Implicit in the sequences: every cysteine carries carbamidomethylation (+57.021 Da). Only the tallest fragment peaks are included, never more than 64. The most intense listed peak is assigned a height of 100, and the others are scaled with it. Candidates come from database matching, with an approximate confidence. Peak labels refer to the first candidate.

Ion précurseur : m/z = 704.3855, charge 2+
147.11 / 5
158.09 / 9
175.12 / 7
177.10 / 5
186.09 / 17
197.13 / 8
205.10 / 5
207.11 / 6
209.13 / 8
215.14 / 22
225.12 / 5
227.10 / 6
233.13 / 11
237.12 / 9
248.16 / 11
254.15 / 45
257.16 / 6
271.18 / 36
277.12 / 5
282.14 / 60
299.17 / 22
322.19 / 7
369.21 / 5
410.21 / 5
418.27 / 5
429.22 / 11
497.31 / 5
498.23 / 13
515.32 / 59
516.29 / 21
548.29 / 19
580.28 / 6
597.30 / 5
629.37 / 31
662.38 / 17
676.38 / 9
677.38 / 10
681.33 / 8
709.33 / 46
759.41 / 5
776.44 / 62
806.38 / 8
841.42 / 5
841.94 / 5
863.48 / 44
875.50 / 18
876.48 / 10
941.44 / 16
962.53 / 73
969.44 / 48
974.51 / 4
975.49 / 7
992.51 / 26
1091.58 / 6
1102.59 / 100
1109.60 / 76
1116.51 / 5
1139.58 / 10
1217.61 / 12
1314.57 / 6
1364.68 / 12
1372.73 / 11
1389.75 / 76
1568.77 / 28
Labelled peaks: 147.11 is y1+ +K; 248.16 is y2+ +T; 962.53 is y8+; 1109.60 is y9+ +F; 186.09 is b2+ +AN; 299.17 is b3+ +I; 516.29 is b9++; 1091.58 is y9-H2O+; 282.14 is b3-NH3+; 429.22 is b4-NH3+; 158.09 is a2+; 271.18 is a3+
Top hit: ANIFVNKPFETK [99%]
Mods: none
Chemical formula: C66H102N16O18
Calculated monoisotopic mass: 1406.7558 Da
Precursor error: +0.5 ppm
Explained intensity: 28%
Cleavages seen: 6 of 11
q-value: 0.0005
Protein match: DUF1254 domain-containing protein (BKM63_16240, A0A1J7CFX0)
Order taken from the database: A1-N2, V5-F9

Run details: Organism(s): Flavobacterium johnsoniae. Sample conditions: strain: CJ1827 (streptomycin-resistant derivative of ATCC 17061); material: cell lysate; medium: Casitone Yeast Extract (CYE); extract: anti-GFP co-immunoprecipitation after DSSO cross-linking. The digest was prepared with trypsin. For these measurements the instrument was Q Exactive Plus. Fragments with a clear isotope pattern were recalculated as singly charged ions.